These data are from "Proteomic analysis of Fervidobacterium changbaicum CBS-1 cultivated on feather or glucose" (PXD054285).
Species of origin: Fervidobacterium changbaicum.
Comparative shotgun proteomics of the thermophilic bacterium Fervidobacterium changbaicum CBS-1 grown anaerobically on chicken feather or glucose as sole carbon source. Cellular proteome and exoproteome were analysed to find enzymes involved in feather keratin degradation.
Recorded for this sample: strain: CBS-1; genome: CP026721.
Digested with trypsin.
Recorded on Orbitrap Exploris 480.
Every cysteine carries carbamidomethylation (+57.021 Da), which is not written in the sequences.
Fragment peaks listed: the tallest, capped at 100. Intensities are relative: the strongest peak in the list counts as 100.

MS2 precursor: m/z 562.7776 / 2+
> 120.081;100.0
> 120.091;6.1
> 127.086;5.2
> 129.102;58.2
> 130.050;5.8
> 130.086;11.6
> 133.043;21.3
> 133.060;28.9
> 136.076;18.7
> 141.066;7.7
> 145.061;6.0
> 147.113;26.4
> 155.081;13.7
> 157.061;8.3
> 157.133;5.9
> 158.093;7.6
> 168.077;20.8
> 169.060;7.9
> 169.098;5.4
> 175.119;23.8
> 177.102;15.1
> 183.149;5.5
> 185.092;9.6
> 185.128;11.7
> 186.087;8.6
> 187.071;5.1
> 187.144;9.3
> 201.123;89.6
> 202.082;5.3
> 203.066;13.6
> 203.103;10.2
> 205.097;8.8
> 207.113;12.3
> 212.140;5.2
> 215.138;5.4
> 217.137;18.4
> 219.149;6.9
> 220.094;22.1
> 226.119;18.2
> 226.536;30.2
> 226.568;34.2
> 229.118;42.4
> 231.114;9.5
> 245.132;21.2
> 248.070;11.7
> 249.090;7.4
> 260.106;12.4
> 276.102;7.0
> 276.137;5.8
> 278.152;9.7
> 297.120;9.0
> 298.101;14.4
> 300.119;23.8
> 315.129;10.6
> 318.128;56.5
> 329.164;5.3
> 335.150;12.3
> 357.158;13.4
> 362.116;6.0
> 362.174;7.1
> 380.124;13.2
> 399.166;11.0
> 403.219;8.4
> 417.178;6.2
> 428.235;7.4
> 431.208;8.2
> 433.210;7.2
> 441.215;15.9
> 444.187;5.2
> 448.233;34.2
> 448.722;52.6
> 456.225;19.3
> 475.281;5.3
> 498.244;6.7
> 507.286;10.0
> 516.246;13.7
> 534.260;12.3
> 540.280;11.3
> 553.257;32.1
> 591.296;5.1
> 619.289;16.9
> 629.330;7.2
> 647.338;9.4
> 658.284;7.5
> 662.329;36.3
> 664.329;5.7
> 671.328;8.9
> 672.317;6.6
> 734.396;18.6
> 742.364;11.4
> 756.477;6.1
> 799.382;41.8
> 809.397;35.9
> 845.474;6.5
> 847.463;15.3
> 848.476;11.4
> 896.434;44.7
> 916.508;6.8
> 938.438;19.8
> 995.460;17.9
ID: VEPGAMVYMK
Assignment confidence: almost certain, 99%
Precursor error: +0.1 ppm; Backbone bonds with an ion: 8 of 9; From protein: TIGR00266 family protein (CBS1_04725, A0ABX5QRW5); Species: Fervidobacterium changbaicum; Precursor neutral mass: 1123.541 Da
Matched peaks: 147.113 y1 | 278.152 y2 | 441.215 y3 | 540.280 y4 | 671.328 y5 | 742.364 y6 | 799.382 y7 | 896.434 y8 | 448.722 y8++ | 229.118 b2 | 129.102 y1-H2O | 130.086 y1-NH3 | 201.123 a2 | 226.119 internal PGA | 260.106 internal GAM | 357.158 internal PGAM | 456.225 internal PGAMV | 619.289 internal PGAMVY | 136.076 immonium Y
Likely co-fragmented peptide: QGEFVDLCR/2 at m/z 562.26, with 175.119 y1 | 186.087 b2 | 315.129 b3 | 335.150 y2 | 448.233 y3 | 662.329 y5 | 809.397 y6 | 938.438 y7 | 995.460 y8